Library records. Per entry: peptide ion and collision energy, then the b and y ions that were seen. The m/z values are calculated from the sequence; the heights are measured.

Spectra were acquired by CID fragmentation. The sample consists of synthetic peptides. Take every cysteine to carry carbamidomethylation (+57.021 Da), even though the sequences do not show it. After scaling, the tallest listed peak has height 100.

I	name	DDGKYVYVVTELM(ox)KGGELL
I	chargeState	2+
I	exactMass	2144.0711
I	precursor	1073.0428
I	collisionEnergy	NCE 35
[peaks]
mz 374.229 | abundance 2 | annotation y(3)
mz 416.178 | abundance 8 | annotation b(4)
mz 431.250 | abundance 2 | annotation y(4)
mz 488.271 | abundance 3 | annotation y(5)
mz 503.268 | abundance 1 | annotation y(9)(2+)
mz 520.258 | abundance 1 | annotation b(9)(2+)
mz 553.792 | abundance 1 | annotation y(10)(2+)
mz 579.241 | abundance 21 | annotation b(5)
mz 603.326 | abundance 2 | annotation y(11)(2+)
mz 616.366 | abundance 18 | annotation y(6)
mz 635.304 | abundance 1 | annotation b(11)(2+)
mz 678.309 | abundance 52 | annotation b(6)
mz 734.392 | abundance 1 | annotation y(13)(2+)
mz 763.402 | abundance 19 | annotation y(7)
mz 765.363 | abundance 2 | annotation b(13)(2+)
mz 829.411 | abundance 5 | annotation b(14)(2+)
mz 841.373 | abundance 36 | annotation b(7)
mz 857.921 | abundance 5 | annotation b(15)(2+)
mz 865.458 | abundance 6 | annotation y(15)(2+)
mz 876.486 | abundance 39 | annotation y(8)
mz 886.432 | abundance 12 | annotation b(16)(2+)
mz 929.505 | abundance 11 | annotation y(16)(2+)
mz 940.441 | abundance 63 | annotation b(8)
mz 950.953 | abundance 69 | annotation b(17)(2+)
mz 958.016 | abundance 80 | annotation y(17)(2+)
mz 1005.529 | abundance 21 | annotation y(9)
mz 1007.496 | abundance 100 | annotation b(18)(2+)
mz 1015.529 | abundance 96 | annotation y(18)(2+)
mz 1039.510 | abundance 71 | annotation b(9)
mz 1106.576 | abundance 67 | annotation y(10)
mz 1140.557 | abundance 19 | annotation b(10)
mz 1205.645 | abundance 63 | annotation y(11)
mz 1269.600 | abundance 23 | annotation b(11)
mz 1304.713 | abundance 41 | annotation y(12)
mz 1382.684 | abundance 19 | annotation b(12)
mz 1467.776 | abundance 61 | annotation y(13)
mz 1529.719 | abundance 8 | annotation b(13)
mz 1566.845 | abundance 16 | annotation y(14)
mz 1657.814 | abundance 6 | annotation b(14)
mz 1714.836 | abundance 2 | annotation b(15)
mz 1729.908 | abundance 22 | annotation y(15)
mz 1771.857 | abundance 5 | annotation b(16)

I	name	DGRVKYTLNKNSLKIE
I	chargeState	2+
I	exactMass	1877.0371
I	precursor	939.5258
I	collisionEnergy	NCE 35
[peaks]
mz 261.145 | abundance 1 | annotation y(2)
mz 329.157 | abundance 3 | annotation b(3)
mz 389.239 | abundance 6 | annotation y(3)
mz 428.225 | abundance 2 | annotation b(4)
mz 467.261 | abundance 1 | annotation b(8)(2+)
mz 473.272 | abundance 1 | annotation y(8)(2+)
mz 502.324 | abundance 2 | annotation y(4)
mz 524.283 | abundance 1 | annotation b(9)(2+)
mz 556.320 | abundance 9 | annotation b(5)
mz 580.338 | abundance 1 | annotation y(10)(2+)
mz 588.330 | abundance 2 | annotation b(10)(2+)
mz 589.356 | abundance 4 | annotation y(5)
mz 645.352 | abundance 2 | annotation b(11)(2+)
mz 688.868 | abundance 4 | annotation b(12)(2+)
mz 703.398 | abundance 6 | annotation y(6)
mz 719.383 | abundance 6 | annotation b(6)
mz 725.917 | abundance 1 | annotation y(12)(2+)
mz 745.410 | abundance 33 | annotation b(13)(2+)
mz 775.451 | abundance 1 | annotation y(13)(2+)
mz 809.457 | abundance 60 | annotation b(14)(2+)
mz 820.431 | abundance 4 | annotation b(7)
mz 831.493 | abundance 6 | annotation y(7)
mz 853.502 | abundance 3 | annotation y(14)(2+)
mz 865.999 | abundance 86 | annotation b(15)(2+)
mz 882.012 | abundance 100 | annotation y(15)(2+)
mz 933.515 | abundance 1 | annotation b(8)
mz 945.536 | abundance 1 | annotation y(8)
mz 1047.558 | abundance 10 | annotation b(9)
mz 1058.620 | abundance 2 | annotation y(9)
mz 1159.668 | abundance 8 | annotation y(10)
mz 1175.653 | abundance 19 | annotation b(10)
mz 1289.696 | abundance 8 | annotation b(11)
mz 1322.731 | abundance 6 | annotation y(11)
mz 1376.728 | abundance 2 | annotation b(12)
mz 1450.826 | abundance 2 | annotation y(12)
mz 1489.812 | abundance 12 | annotation b(13)
mz 1549.895 | abundance 2 | annotation y(13)
mz 1617.907 | abundance 1 | annotation b(14)
mz 1730.991 | abundance 1 | annotation b(15)

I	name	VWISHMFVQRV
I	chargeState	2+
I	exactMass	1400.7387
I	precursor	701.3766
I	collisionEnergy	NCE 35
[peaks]
mz 274.187 | abundance 7 | annotation y(2)
mz 286.155 | abundance 51 | annotation b(2)
mz 312.169 | abundance 1 | annotation b(5)(2+)
mz 390.215 | abundance 1 | annotation y(6)(2+)
mz 399.239 | abundance 10 | annotation b(3)
mz 402.246 | abundance 22 | annotation y(3)
mz 451.223 | abundance 2 | annotation b(7)(2+)
mz 458.745 | abundance 19 | annotation y(7)(2+)
mz 486.271 | abundance 6 | annotation b(4)
mz 500.757 | abundance 9 | annotation b(8)(2+)
mz 501.314 | abundance 29 | annotation y(4)
mz 502.261 | abundance 31 | annotation y(8)(2+)
mz 558.803 | abundance 59 | annotation y(9)(2+)
mz 564.787 | abundance 4 | annotation b(9)(2+)
mz 623.330 | abundance 16 | annotation b(5)
mz 642.837 | abundance 88 | annotation b(10)(2+)
mz 648.383 | abundance 74 | annotation y(5)
mz 651.842 | abundance 64 | annotation y(10)(2+)
mz 754.370 | abundance 30 | annotation b(6)
mz 779.423 | abundance 68 | annotation y(6)
mz 901.439 | abundance 15 | annotation b(7)
mz 916.482 | abundance 57 | annotation y(7)
mz 1000.507 | abundance 17 | annotation b(8)
mz 1003.514 | abundance 100 | annotation y(8)
mz 1116.598 | abundance 52 | annotation y(9)
mz 1128.566 | abundance 8 | annotation b(9)
mz 1284.667 | abundance 1 | annotation b(10)

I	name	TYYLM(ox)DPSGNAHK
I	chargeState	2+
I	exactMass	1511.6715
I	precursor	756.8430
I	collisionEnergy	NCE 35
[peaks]
mz 265.118 | abundance 7 | annotation b(2)
mz 284.172 | abundance 2 | annotation y(2)
mz 307.156 | abundance 1 | annotation y(6)(2+)
mz 355.209 | abundance 2 | annotation y(3)
mz 413.196 | abundance 1 | annotation y(8)(2+)
mz 428.182 | abundance 17 | annotation b(3)
mz 469.252 | abundance 2 | annotation y(4)
mz 486.714 | abundance 3 | annotation y(9)(2+)
mz 526.273 | abundance 4 | annotation y(5)
mz 541.266 | abundance 7 | annotation b(4)
mz 543.256 | abundance 7 | annotation y(10)(2+)
mz 613.305 | abundance 3 | annotation y(6)
mz 624.788 | abundance 57 | annotation y(11)(2+)
mz 683.790 | abundance 2 | annotation b(12)(2+)
mz 688.301 | abundance 4 | annotation b(5)
mz 706.319 | abundance 5 | annotation y(12)(2+)
mz 710.358 | abundance 100 | annotation y(7)
mz 803.328 | abundance 33 | annotation b(6)
mz 825.385 | abundance 29 | annotation y(8)
mz 900.381 | abundance 1 | annotation b(7)
mz 972.420 | abundance 29 | annotation y(9)
mz 987.413 | abundance 1 | annotation b(8)
mz 1044.434 | abundance 1 | annotation b(9)
mz 1085.504 | abundance 19 | annotation y(10)
mz 1158.477 | abundance 2 | annotation b(10)
mz 1229.514 | abundance 3 | annotation b(11)
mz 1248.568 | abundance 9 | annotation y(11)
mz 1366.573 | abundance 5 | annotation b(12)
mz 1411.631 | abundance 1 | annotation y(12)

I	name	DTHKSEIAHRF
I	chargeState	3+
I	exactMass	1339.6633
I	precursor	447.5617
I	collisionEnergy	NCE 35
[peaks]
mz 161.597 | abundance 1 | annotation y(2)(2+)
mz 166.086 | abundance 1 | annotation y(1)
mz 217.082 | abundance 8 | annotation b(2)
mz 230.127 | abundance 22 | annotation y(3)(2+)
mz 241.622 | abundance 1 | annotation b(4)(2+)
mz 265.645 | abundance 29 | annotation y(4)(2+)
mz 285.138 | abundance 1 | annotation b(5)(2+)
mz 322.187 | abundance 46 | annotation y(2)
mz 349.659 | abundance 7 | annotation b(6)(2+)
mz 354.141 | abundance 10 | annotation b(3)
mz 386.709 | abundance 11 | annotation y(6)(2+)
mz 406.201 | abundance 22 | annotation b(7)(2+)
mz 430.225 | abundance 51 | annotation y(7)(2+)
mz 441.719 | abundance 3 | annotation b(8)(2+)
mz 459.246 | abundance 69 | annotation y(3)
mz 482.236 | abundance 8 | annotation b(4)
mz 494.272 | abundance 71 | annotation y(8)(2+)
mz 510.249 | abundance 4 | annotation b(9)(2+)
mz 530.283 | abundance 100 | annotation y(4)
mz 562.802 | abundance 72 | annotation y(9)(2+)
mz 569.268 | abundance 3 | annotation b(5)
mz 588.299 | abundance 12 | annotation b(10)(2+)
mz 613.325 | abundance 2 | annotation y(10)(2+)
mz 643.367 | abundance 15 | annotation y(5)
mz 698.310 | abundance 16 | annotation b(6)
mz 772.410 | abundance 3 | annotation y(6)
mz 811.394 | abundance 5 | annotation b(7)
mz 859.442 | abundance 8 | annotation y(7)
mz 882.432 | abundance 3 | annotation b(8)
mz 987.537 | abundance 1 | annotation y(8)
mz 1019.490 | abundance 1 | annotation b(9)

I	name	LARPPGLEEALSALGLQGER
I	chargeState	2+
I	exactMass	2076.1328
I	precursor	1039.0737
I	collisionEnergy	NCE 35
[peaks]
mz 304.162 | abundance 1 | annotation y(2)
mz 341.230 | abundance 18 | annotation b(3)
mz 361.183 | abundance 2 | annotation y(3)
mz 438.282 | abundance 1 | annotation b(4)
mz 489.242 | abundance 3 | annotation y(4)
mz 517.785 | abundance 1 | annotation b(10)(2+)
mz 522.296 | abundance 1 | annotation y(10)(2+)
mz 574.327 | abundance 1 | annotation b(11)(2+)
mz 592.357 | abundance 3 | annotation b(6)
mz 602.326 | abundance 4 | annotation y(5)
mz 617.843 | abundance 1 | annotation b(12)(2+)
mz 622.336 | abundance 1 | annotation y(12)(2+)
mz 653.362 | abundance 2 | annotation b(13)(2+)
mz 659.347 | abundance 13 | annotation y(6)
mz 705.441 | abundance 3 | annotation b(7)
mz 709.904 | abundance 2 | annotation b(14)(2+)
mz 738.414 | abundance 9 | annotation b(15)(2+)
mz 743.399 | abundance 1 | annotation y(14)(2+)
mz 772.431 | abundance 7 | annotation y(7)
mz 794.956 | abundance 4 | annotation b(16)(2+)
mz 820.436 | abundance 6 | annotation y(16)(2+)
mz 834.483 | abundance 29 | annotation b(8)
mz 843.468 | abundance 11 | annotation y(8)
mz 858.986 | abundance 3 | annotation b(17)(2+)
mz 868.963 | abundance 100 | annotation y(17)(2+)
mz 930.500 | abundance 21 | annotation y(9)
mz 947.013 | abundance 10 | annotation y(18)(2+)
mz 952.018 | abundance 2 | annotation b(19)(2+)
mz 963.526 | abundance 37 | annotation b(9)
mz 982.532 | abundance 4 | annotation y(19)(2+)
mz 1034.563 | abundance 1 | annotation b(10)
mz 1043.584 | abundance 8 | annotation y(10)
mz 1114.621 | abundance 48 | annotation y(11)
mz 1147.647 | abundance 12 | annotation b(11)
mz 1234.679 | abundance 9 | annotation b(12)
mz 1243.664 | abundance 39 | annotation y(12)
mz 1305.716 | abundance 14 | annotation b(13)
mz 1372.707 | abundance 13 | annotation y(13)
mz 1418.800 | abundance 21 | annotation b(14)
mz 1475.822 | abundance 8 | annotation b(15)
mz 1485.791 | abundance 6 | annotation y(14)
mz 1542.812 | abundance 21 | annotation y(15)
mz 1588.906 | abundance 11 | annotation b(16)
mz 1639.865 | abundance 10 | annotation y(16)
mz 1716.964 | abundance 7 | annotation b(17)
mz 1736.918 | abundance 72 | annotation y(17)
mz 1773.986 | abundance 2 | annotation b(18)
mz 1903.028 | abundance 23 | annotation b(19)

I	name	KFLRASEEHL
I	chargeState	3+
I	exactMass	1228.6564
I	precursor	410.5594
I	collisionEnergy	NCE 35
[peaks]
mz 132.102 | abundance 5 | annotation y(1)
mz 135.084 | abundance 1 | annotation y(2)(2+)
mz 195.131 | abundance 1 | annotation b(3)(2+)
mz 264.127 | abundance 1 | annotation y(4)(2+)
mz 269.161 | abundance 2 | annotation y(2)
mz 273.182 | abundance 1 | annotation b(4)(2+)
mz 276.171 | abundance 1 | annotation b(2)
mz 307.643 | abundance 2 | annotation y(5)(2+)
mz 308.700 | abundance 3 | annotation b(5)(2+)
mz 343.161 | abundance 2 | annotation y(6)(2+)
mz 352.216 | abundance 16 | annotation b(6)(2+)
mz 389.255 | abundance 16 | annotation b(3)
mz 416.737 | abundance 1 | annotation b(7)(2+)
mz 421.212 | abundance 2 | annotation y(7)(2+)
mz 477.754 | abundance 15 | annotation y(8)(2+)
mz 481.259 | abundance 4 | annotation b(8)(2+)
mz 527.246 | abundance 10 | annotation y(4)
mz 545.356 | abundance 1 | annotation b(4)
mz 549.788 | abundance 45 | annotation b(9)(2+)
mz 551.288 | abundance 100 | annotation y(9)(2+)
mz 614.278 | abundance 2 | annotation y(5)
mz 616.393 | abundance 1 | annotation b(5)
mz 685.315 | abundance 1 | annotation y(6)
mz 703.425 | abundance 1 | annotation b(6)
mz 832.468 | abundance 1 | annotation b(7)
mz 841.416 | abundance 1 | annotation y(7)
mz 954.500 | abundance 1 | annotation y(8)
mz 961.510 | abundance 1 | annotation b(8)

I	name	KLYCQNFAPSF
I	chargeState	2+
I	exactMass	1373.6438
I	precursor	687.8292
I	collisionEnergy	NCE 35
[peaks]
mz 242.186 | abundance 1 | annotation b(2)
mz 253.118 | abundance 3 | annotation y(2)
mz 347.173 | abundance 1 | annotation b(5)(2+)
mz 350.171 | abundance 50 | annotation y(3)
mz 404.195 | abundance 1 | annotation b(6)(2+)
mz 405.250 | abundance 1 | annotation b(3)
mz 421.208 | abundance 8 | annotation y(4)
mz 477.729 | abundance 1 | annotation b(7)(2+)
mz 513.247 | abundance 1 | annotation b(8)(2+)
mz 561.774 | abundance 4 | annotation b(9)(2+)
mz 565.280 | abundance 1 | annotation b(4)
mz 568.277 | abundance 1 | annotation y(5)
mz 605.290 | abundance 28 | annotation b(10)(2+)
mz 682.320 | abundance 1 | annotation y(6)
mz 693.339 | abundance 1 | annotation b(5)
mz 807.382 | abundance 2 | annotation b(6)
mz 810.378 | abundance 1 | annotation y(7)
mz 954.450 | abundance 13 | annotation b(7)
mz 970.409 | abundance 2 | annotation y(8)
mz 1025.487 | abundance 100 | annotation b(8)
mz 1122.540 | abundance 1 | annotation b(9)
mz 1133.472 | abundance 1 | annotation y(9)
mz 1209.572 | abundance 1 | annotation b(10)
mz 1246.556 | abundance 1 | annotation y(10)

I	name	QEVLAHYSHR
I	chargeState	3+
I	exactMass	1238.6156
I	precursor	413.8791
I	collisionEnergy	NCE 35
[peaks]
mz 156.593 | abundance 1 | annotation y(2)(2+)
mz 175.119 | abundance 3 | annotation y(1)
mz 200.109 | abundance 1 | annotation y(3)(2+)
mz 258.108 | abundance 4 | annotation b(2)
mz 281.640 | abundance 3 | annotation y(4)(2+)
mz 312.178 | abundance 14 | annotation y(2)
mz 350.170 | abundance 15 | annotation y(5)(2+)
mz 357.177 | abundance 1 | annotation b(3)
mz 385.688 | abundance 90 | annotation y(6)(2+)
mz 399.210 | abundance 7 | annotation y(3)
mz 421.214 | abundance 1 | annotation b(7)(2+)
mz 442.230 | abundance 100 | annotation y(7)(2+)
mz 470.261 | abundance 1 | annotation b(4)
mz 491.764 | abundance 25 | annotation y(8)(2+)
mz 533.259 | abundance 2 | annotation b(9)(2+)
mz 541.298 | abundance 1 | annotation b(5)
mz 556.286 | abundance 4 | annotation y(9)(2+)
mz 562.273 | abundance 9 | annotation y(4)
mz 678.357 | abundance 1 | annotation b(6)
mz 770.369 | abundance 1 | annotation y(6)

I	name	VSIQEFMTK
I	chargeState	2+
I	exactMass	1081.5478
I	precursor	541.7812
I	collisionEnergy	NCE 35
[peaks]
mz 187.108 | abundance 11 | annotation b(2)
mz 248.160 | abundance 11 | annotation y(2)
mz 300.192 | abundance 3 | annotation b(3)
mz 328.160 | abundance 1 | annotation y(5)(2+)
mz 379.201 | abundance 16 | annotation y(3)
mz 392.189 | abundance 2 | annotation y(6)(2+)
mz 428.250 | abundance 12 | annotation b(4)
mz 448.731 | abundance 100 | annotation y(7)(2+)
mz 492.247 | abundance 11 | annotation y(8)(2+)
mz 526.269 | abundance 24 | annotation y(4)
mz 557.293 | abundance 5 | annotation b(5)
mz 655.312 | abundance 47 | annotation y(5)
mz 704.361 | abundance 7 | annotation b(6)
mz 783.371 | abundance 85 | annotation y(6)
mz 835.402 | abundance 7 | annotation b(7)
mz 896.455 | abundance 55 | annotation y(7)
mz 936.450 | abundance 4 | annotation b(8)
mz 983.487 | abundance 26 | annotation y(8)